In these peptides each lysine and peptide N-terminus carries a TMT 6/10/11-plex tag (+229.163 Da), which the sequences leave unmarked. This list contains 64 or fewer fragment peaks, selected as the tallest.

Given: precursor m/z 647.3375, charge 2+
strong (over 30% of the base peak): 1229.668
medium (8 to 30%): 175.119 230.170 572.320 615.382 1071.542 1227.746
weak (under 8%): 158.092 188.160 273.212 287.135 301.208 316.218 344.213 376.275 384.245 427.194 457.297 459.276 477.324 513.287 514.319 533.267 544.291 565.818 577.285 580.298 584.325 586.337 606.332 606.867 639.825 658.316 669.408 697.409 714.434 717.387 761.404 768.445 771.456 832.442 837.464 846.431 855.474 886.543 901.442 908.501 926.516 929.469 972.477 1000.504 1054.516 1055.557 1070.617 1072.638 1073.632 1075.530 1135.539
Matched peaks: y1 = 175.119 | y5 = 533.267 | y7 = 717.387 | y8 = 846.431 | b1 = 301.208 | b3 = 577.285 | b5 = 761.404 | b6 = 832.442 | y1-17 = 158.092 | y2-17 = 287.135 | y9-64 = 929.469 | b2-64 = 384.245 | b3-64 = 513.287 | b4-64 = 584.325 | b5-64 = 697.409 | b6-64 = 768.445 | b7-64 = 855.474 | b8-64 = 926.516 | b9-64 = 1055.557 | a1 = 273.212 | cleaved tag = 230.170
Potential peptides:
1. AM[Oxidation]EALASAER (prob. 0.90)
PTMs: oxidation on M2
Calculated monoisotopic mass: 1292.6597 Da
Mass error: +0.5 ppm
Matched intensity: 23%
Bond coverage: 6 of 9
Neutral mass: 1292.660 Da

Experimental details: In terms of species, the sample is from Canis lupus familiaris. Conditions of this sample: strain: MDCK-II. Enzyme: trypsin. The instrument used was Orbitrap Fusion Lumos.